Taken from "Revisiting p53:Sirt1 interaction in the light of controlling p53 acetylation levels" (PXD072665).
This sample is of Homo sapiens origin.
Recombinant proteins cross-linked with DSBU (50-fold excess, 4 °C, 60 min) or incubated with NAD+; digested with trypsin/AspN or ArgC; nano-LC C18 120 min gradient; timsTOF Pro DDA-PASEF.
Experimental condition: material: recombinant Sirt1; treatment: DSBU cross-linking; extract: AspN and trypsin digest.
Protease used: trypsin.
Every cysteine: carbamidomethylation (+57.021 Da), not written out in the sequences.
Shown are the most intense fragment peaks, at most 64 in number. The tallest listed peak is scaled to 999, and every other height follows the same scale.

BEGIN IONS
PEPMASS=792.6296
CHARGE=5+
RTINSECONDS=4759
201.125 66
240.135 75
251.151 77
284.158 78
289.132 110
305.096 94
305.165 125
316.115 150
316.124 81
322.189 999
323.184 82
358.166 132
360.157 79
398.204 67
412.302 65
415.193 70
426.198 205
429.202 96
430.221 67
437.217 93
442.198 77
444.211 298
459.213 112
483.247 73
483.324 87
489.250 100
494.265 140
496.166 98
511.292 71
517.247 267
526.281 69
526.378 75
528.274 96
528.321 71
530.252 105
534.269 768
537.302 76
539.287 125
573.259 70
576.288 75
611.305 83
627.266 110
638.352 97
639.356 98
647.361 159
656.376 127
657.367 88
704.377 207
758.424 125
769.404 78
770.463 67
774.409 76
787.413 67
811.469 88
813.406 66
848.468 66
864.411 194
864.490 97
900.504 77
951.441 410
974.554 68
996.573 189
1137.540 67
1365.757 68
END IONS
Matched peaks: y2 +FR 322.189, y3 +D 437.217, y4 +P 534.269, y5 +I 647.361, y6 +G 704.377, y7 +C 864.411, y8 +S 951.441, y10 +SV 1137.540, b4 444.211, y2-NH3 305.165, y4-NH3 517.247, b4-H2O 426.198, b5-H2O 539.287, a2 201.125, EDA internal 316.115, PDF internal 360.157, IEDA internal 429.202, TIED internal 459.213
Candidates, best first:
* DINTIEDAVKLLQECKKIIVLTGAGVSVSCGIPDFR, 90%
Calculated mass: 3958.0908 Da
Explained intensity: 52%
Cleavages seen: 9 of 35
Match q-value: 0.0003
Residues whose order the peaks leave open: D1-T4, I5-V26, S27-V28, F35-R36